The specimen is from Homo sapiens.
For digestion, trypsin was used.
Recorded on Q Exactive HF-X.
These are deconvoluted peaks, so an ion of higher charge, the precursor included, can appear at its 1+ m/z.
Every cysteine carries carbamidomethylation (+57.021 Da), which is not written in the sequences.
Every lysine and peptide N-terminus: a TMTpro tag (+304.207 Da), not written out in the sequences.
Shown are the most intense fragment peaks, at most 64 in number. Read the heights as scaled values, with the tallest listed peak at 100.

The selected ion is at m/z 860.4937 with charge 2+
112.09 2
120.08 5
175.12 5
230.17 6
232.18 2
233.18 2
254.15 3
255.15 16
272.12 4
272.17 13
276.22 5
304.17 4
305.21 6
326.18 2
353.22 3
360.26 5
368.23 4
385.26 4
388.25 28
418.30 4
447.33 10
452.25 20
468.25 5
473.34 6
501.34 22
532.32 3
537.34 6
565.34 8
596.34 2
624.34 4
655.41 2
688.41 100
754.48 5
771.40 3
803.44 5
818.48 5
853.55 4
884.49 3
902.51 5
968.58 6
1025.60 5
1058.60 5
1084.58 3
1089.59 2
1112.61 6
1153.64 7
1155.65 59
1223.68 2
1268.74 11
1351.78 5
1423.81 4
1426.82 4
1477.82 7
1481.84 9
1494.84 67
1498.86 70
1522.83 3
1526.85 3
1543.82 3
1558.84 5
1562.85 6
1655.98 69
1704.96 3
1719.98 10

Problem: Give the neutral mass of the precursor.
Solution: Computed: 1718.973 Da. Method: (m/z − 1.00728) × 2.

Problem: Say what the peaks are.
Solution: 175.12 is y1 +R | 272.17 is y2 +P | 385.26 is y3 +L | 532.32 is y4 +F | 688.41 is y6 +GV | 803.44 is y7 +D | 902.51 is y8 +V | 1058.60 is y10 +GV | 1155.65 is y11 +P | 1268.74 is y12 +I | 452.25 is b1 +M(ox) | 565.34 is b2 +I | 818.48 is b5 +PGV | 1089.59 is b8 +VDG | 255.15 is y2-NH3 | 368.23 is y3-NH3 | 501.34 is b2-CH4SO | 655.41 is b4-CH4SO | 754.48 is b5-CH4SO | 853.55 is b6-CH4SO | 968.58 is b7-CH4SO | 1025.60 is b8-CH4SO | 537.34 is a2 | 1719.98 is p | 254.15 is internal-PGV | 272.12 is internal-VDG | 304.17 is internal-GVF | 353.22 is internal-PGVV | 468.25 is internal-PGVVD | 112.09 is R-NH3 immonium | 120.08 is F immonium | 305.21 is cleaved tag

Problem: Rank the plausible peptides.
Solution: M(ox)IPGVVDGVFLPR
Assignment confidence: high
Other possibilities: none

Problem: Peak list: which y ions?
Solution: y1, y2, y3, y4, y6, y7, y8, y10, y11 and y12.

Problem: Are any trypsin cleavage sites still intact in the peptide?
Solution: No, none.

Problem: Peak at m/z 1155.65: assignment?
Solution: The annotation at m/z 1155.65 is y11, which stands for the last 11 residues (PGVVDGVFLPR), charge 1+.

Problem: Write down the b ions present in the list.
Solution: b1, b2, b5 and b8.